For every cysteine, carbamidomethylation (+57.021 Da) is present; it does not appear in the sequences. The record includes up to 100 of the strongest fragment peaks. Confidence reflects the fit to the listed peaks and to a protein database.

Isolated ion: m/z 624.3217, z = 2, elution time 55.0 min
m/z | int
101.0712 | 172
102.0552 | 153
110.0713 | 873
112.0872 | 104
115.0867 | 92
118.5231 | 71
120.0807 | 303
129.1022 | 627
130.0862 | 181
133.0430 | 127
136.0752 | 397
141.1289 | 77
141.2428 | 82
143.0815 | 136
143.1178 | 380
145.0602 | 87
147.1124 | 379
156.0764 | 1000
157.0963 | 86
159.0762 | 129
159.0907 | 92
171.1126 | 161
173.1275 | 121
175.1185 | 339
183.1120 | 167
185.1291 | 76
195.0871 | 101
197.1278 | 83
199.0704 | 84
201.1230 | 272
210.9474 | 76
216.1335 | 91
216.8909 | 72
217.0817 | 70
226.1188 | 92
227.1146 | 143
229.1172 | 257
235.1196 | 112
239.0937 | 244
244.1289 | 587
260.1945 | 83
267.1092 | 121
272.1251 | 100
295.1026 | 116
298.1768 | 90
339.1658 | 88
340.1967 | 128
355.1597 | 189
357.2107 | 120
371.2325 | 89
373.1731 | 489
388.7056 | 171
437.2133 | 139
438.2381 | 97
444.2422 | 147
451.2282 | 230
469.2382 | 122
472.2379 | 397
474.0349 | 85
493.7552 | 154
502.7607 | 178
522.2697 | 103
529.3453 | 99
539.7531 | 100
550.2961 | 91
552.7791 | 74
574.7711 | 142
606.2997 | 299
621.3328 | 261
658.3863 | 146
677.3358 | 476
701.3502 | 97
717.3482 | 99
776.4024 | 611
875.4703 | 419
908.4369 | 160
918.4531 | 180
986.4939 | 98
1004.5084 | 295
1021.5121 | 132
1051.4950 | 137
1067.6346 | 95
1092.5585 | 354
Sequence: SGVEVVAHELAH (99%)
PTMs: none
Elemental formula: C54H86N16O18
Calculated monoisotopic mass: 1246.6306 Da
Precursor mass error: -1.4 ppm
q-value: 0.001
Measured neutral mass: 1246.629 Da
Termini: one end was not made by the enzyme
Peak labels: 156.0764 -> y1, 110.0713 -> imm H, 129.1022 -> int. GV-CO, 776.4024 -> y7, 244.1289 -> b3, 373.1731 -> b4, 677.3358 -> y6, 875.4703 -> y8, 472.2379 -> b5, 143.1178 -> int. VA-CO, 1092.5585 -> b11, 606.2997 -> y5, 1004.5084 -> y9, 201.1230 -> int. VE-CO, 229.1172 -> int. VE, 451.2282 -> y4-H2O, 355.1597 -> b4-H2O, 502.7607 -> y9^2, 388.7056 -> y7^2, 171.1126 -> int. VA, 908.4369 -> b9, 493.7552 -> y9-H2O^2, 102.0552 -> imm E, 444.2422 -> a5, 227.1146 -> y2, 437.2133 -> int. VAHE, 1021.5121 -> b10, 340.1967 -> y3, 469.2382 -> y4, 267.1092 -> int. HE, 986.4939 -> y9-H2O, 438.2381 -> y8^2, 226.1188 -> b3-H2O, 216.1335 -> a3, 339.1658 -> y6^2, 145.0602 -> b2, 157.0963 -> int. GV, 185.1291 -> int. LA

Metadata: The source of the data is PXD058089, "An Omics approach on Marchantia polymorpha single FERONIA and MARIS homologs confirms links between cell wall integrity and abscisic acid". Origin (species): Marchantia polymorpha. The sample: run type: fraction series; material: thallus with rhizoids; pooled conditions: Tak-1, Tak-2, Mpfer-1, Mpmri-1; extract: strong cation exchange fractionation; fraction: SCX fraction 8. The digest was prepared with trypsin. The spectra come from Q Exactive Plus, and fragmentation was by HCD.